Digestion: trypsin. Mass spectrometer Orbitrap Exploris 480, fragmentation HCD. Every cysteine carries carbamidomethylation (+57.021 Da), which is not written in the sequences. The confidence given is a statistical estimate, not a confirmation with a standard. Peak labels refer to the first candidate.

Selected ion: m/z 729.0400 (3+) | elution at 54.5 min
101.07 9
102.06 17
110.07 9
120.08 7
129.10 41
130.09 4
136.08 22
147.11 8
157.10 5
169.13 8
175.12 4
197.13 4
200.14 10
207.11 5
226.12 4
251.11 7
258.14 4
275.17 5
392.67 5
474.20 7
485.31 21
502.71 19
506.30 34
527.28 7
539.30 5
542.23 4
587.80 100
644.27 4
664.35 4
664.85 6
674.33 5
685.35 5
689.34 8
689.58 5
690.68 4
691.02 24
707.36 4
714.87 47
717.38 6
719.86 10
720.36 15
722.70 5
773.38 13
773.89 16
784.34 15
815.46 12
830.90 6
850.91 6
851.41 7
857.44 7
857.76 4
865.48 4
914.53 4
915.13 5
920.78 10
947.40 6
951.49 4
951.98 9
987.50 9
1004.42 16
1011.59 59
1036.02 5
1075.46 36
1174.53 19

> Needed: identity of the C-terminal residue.
Lysine, i.e. K.

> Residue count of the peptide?
19 amino acid residues.

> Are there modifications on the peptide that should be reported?
The answer is yes: acetylation on the N-terminus.

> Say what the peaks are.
{"imm. Q": 101.07, "imm. H": 110.07, "y(1)-H2O": 129.10, "y(1)-NH3": 130.09, "imm. Y": 136.08, "y(1)": 147.11, "internal VP-CO": 169.13, "internal VP": 197.13, "b(2)": 251.11, "y(2)-NH3": 258.14, "y(2)": 275.17, "b(6)^2": 392.67, "b(7)^2": 474.20, "y(4)": 485.31, "b(8)^2": 502.71, "y(9)^2": 506.30, "internal PVSKD": 527.28, "b(4)": 542.23, "b(6)": 784.34, "y(7)": 815.46, "b(15)^2": 850.91, "b(15)^2+i": 851.41, "y(8)": 914.53, "b(7)": 947.40, "b(8)": 1004.42, "y(9)": 1011.59, "b(9)": 1075.46, "b(10)": 1174.53}

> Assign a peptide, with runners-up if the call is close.
(+42.01)-AHYQNQYGAVPVSKDPIQK, 0.99